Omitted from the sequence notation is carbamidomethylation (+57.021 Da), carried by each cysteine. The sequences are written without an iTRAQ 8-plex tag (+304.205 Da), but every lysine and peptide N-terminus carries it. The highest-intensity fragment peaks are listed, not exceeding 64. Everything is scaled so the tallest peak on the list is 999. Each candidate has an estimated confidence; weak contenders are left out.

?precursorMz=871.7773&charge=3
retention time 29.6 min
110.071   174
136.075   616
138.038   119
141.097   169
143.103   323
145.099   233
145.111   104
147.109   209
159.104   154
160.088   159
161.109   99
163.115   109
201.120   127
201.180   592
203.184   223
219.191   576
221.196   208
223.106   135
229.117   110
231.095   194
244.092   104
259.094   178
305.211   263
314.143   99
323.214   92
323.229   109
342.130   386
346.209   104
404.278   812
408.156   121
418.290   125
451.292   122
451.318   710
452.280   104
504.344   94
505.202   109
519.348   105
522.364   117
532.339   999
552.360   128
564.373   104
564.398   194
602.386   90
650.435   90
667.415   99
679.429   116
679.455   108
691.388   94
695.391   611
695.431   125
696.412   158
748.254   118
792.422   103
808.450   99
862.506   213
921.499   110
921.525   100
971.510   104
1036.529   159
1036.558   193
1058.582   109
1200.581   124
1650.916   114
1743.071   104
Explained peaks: b_2 at 532.339 | b_1 at 404.278 | y_1 at 451.318 | Y immonium at 136.075 | b_3 at 695.391 | int. PED at 342.130 | whole tag at 305.211 | y_2 at 564.398 | b_6 at 1036.529 | y_3 at 679.429 | b_5 at 921.499 | y_6 at 1058.582 | a_3 at 667.415 | a_2 at 504.344
Leading candidate: VQYPEDYQDLSYEDLK
Assignment confidence: 99%
Formula: C104[13C]14H177N25[15N]2O39 | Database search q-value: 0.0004 | Precursor neutral mass: 2612.310 Da

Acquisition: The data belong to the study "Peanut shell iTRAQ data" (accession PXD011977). The sample under study is from Arachis hypogaea. Sample details: run type: fraction series; material: shell; extract: high-pH reversed-phase peptide fraction; itraq channels: mixed treatment conditions. The proteins were cleaved with trypsin. MS instrument: TripleTOF 5600.